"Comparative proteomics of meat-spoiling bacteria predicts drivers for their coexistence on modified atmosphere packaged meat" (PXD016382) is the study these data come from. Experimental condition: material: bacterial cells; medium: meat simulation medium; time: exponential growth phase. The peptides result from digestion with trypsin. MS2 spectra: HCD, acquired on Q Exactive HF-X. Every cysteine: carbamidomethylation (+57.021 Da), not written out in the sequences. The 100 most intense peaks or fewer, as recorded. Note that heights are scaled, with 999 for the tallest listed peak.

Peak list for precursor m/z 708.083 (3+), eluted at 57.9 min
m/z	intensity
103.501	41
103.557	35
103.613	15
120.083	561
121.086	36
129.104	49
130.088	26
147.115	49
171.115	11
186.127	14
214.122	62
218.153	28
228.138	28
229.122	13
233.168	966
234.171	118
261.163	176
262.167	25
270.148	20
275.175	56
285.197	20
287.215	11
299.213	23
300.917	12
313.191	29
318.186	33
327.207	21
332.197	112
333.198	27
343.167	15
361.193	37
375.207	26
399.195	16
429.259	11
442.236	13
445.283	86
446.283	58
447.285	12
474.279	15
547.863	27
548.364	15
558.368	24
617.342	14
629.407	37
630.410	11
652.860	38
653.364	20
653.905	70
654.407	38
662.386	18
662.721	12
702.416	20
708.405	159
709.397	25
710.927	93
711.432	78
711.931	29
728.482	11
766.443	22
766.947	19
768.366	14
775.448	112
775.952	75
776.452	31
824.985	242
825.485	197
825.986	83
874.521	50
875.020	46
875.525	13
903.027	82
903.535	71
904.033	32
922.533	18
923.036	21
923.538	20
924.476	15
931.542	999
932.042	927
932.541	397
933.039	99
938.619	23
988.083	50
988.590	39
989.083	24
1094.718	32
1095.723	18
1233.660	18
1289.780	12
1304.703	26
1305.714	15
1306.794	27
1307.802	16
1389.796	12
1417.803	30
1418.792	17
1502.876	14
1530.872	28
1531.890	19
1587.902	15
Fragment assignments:
147.12	y1
218.15	y2
275.18	y3
332.20	y4
445.28	y5
558.37	y6
629.41	y7
728.48	y8
938.62	y10
1094.72	y11
547.86	y11++
1306.79	y13
653.91	y13++
710.93	y14++
775.45	y15++
824.99	y16++
874.52	y17++
903.03	y18++
931.54	y19++
988.08	y20++
261.16	b2
318.19	b3
375.21	b4
474.28	b5
129.10	y1-H2O
130.09	y1-NH3
1289.78	y13-NH3
702.42	y14-NH3++
766.44	y15-H2O++
922.53	y19-H2O++
233.17	a2
446.28	a5
171.12	int(IG)
214.12	int(GGV)
228.14	int(IGG)
229.12	int(VE)
313.19	int(GGVV)
327.21	int(IGGV)
343.17	int(VEN)
442.24	int(VVEN)
120.08	imm(F)
121.09	imm(F) iso1
234.17	a2 iso1
262.17	b2 iso1
333.20	y4 iso1
447.29	a5 iso1
548.36	y11++ iso1
630.41	y7 iso1
654.41	y13++ iso1
711.43	y14++ iso1
711.93	y14++ iso2
766.95	y15-H2O++ iso1
775.95	y15++ iso1
776.45	y15++ iso2
825.49	y16++ iso1
825.99	y16++ iso2
875.02	y17++ iso1
875.53	y17++ iso2
903.54	y18++ iso1
904.03	y18++ iso2
923.04	y19-H2O++ iso1
923.54	y19-H2O++ iso2
932.04	y19++ iso1
932.54	y19++ iso2
933.04	y19++ iso3
988.59	y20++ iso1
989.08	y20++ iso2
1095.72	y11 iso1
1307.80	y13 iso1
Assignment: FIGGVVENPDRPLVAILGGAK 0.99
Modified residues: none
Matched intensity: 90%
Bond coverage: 18 of 20
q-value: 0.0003
Precursor neutral mass: 2121.227 Da
Order taken from the database: P9-D10, P12-L13